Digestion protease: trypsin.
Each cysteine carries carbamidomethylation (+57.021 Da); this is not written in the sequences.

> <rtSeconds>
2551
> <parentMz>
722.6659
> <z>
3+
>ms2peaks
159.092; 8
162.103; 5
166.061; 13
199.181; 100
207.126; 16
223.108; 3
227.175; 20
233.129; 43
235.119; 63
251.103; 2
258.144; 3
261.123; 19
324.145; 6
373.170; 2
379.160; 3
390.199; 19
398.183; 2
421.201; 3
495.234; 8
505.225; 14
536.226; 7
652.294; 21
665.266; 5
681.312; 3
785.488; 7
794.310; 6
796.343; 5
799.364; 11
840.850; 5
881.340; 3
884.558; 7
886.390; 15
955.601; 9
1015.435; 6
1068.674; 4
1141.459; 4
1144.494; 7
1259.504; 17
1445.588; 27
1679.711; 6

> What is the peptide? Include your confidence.
1) LIPYPHWDEESFFDNEK, probability 99%

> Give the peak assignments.
immonium W at 159.092, a2 at 199.181, internal PH-28 at 207.126, b2 at 227.175, internal PY-28 at 233.129, internal PH at 235.119, y2-18 at 258.144, internal PY at 261.123, internal HW at 324.145, y3-17 at 373.170, y3 at 390.199, internal YPH at 398.183, internal PHW at 421.201, internal PYPH at 495.234, y4 at 505.225, internal PHWD at 536.226, y5 at 652.294, internal PHWDE at 665.266, internal PYPHW at 681.312, internal PHWDEE at 794.310, internal PYPHWD at 796.343, y6 at 799.364, y7 at 886.390, y8 at 1015.435, y10 at 1259.504, y11 at 1445.588, y13 at 1679.711